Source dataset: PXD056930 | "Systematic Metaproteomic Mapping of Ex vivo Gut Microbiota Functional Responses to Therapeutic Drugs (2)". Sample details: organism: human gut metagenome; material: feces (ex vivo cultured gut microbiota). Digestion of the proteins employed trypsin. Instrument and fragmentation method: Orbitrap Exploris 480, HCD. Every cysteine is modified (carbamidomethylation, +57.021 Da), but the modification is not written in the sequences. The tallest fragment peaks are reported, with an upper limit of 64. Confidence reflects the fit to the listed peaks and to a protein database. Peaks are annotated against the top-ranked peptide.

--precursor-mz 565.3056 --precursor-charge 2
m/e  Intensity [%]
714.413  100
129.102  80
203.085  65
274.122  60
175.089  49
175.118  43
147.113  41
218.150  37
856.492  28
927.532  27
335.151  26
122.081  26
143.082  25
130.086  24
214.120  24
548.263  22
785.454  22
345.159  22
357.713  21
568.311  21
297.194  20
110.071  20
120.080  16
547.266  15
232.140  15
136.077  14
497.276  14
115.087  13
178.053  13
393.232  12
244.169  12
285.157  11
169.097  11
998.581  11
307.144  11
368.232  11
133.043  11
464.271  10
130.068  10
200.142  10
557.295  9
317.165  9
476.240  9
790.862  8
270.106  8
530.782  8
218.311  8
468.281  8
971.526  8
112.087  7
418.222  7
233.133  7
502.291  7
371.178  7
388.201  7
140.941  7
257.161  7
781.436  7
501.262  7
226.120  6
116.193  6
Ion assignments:
ion	m/z
y1 +K	147.113
y2 +A	218.150
y4 +AE	418.222
y7 +PAK	714.413
y7++	357.713
y8 +A	785.454
y8++	393.232
y9 +A	856.492
y10 +A	927.532
y10++	464.271
y11 +A	998.581
b2 +MA	203.085
b3 +A	274.122
b4 +A	345.159
y1-H2O	129.102
y1-NH3	130.086
y2-H2O	200.142
a2	175.089
a4	317.165
int(AA-CO)	115.087
int(AA)	143.082
int(AP)	169.097
int(AAA)	214.120
int(AAAA)	285.157
int(PAK)	297.194
int(APAK)	368.232
int(PAKAE)	497.276
int(PAKAEA)	568.311
Sequence: MAAAAPAKAEAK [0.99]
Modifications: none | Formula: C48H84N14O15S | Mass error: +0.5 ppm | Share of listed intensity explained: 66% | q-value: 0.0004 | Observed mass: 1128.597 Da | Residues whose order the peaks leave open: P6-K8, A9-E10